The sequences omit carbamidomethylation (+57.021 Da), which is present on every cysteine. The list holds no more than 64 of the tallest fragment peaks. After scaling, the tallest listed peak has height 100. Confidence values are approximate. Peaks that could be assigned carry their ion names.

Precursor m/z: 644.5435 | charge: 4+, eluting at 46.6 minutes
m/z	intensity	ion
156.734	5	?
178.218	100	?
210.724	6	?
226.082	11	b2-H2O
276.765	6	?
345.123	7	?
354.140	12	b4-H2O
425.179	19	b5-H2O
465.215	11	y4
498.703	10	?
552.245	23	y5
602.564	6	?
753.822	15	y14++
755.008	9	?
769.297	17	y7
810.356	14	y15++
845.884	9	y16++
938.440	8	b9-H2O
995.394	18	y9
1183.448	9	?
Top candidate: ENAGAAEK[GG]AISVHSTPEGCSSACK
ID confidence: 0.90
Monoisotopic mass: 2574.1439 Da
Precursor error: +0.4 ppm
Explained intensity: 50%
Organism: Homo sapiens
Observed mass: 2574.145 Da
Order not shown by the fragments: E1-K8, S11-T15, P16-E17, G18-C19, S21-K24

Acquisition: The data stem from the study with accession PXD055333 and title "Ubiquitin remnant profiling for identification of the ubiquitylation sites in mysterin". The sample derives from Homo sapiens. HEK293T lysates trypsin-digested; K-ε-GG ubiquitin remnant peptides enriched (PTMScan kit); EASY-nLC 1200 C18 120-min gradient; Orbitrap Fusion Lumos DDA, HCD 30%. Conditions of this sample: strain: HEK293T; material: cells; extract: K-ε-GG ubiquitin remnant peptide enrichment. The digest was prepared with trypsin. Fragment spectra were generated by HCD and measured on Orbitrap Fusion Lumos.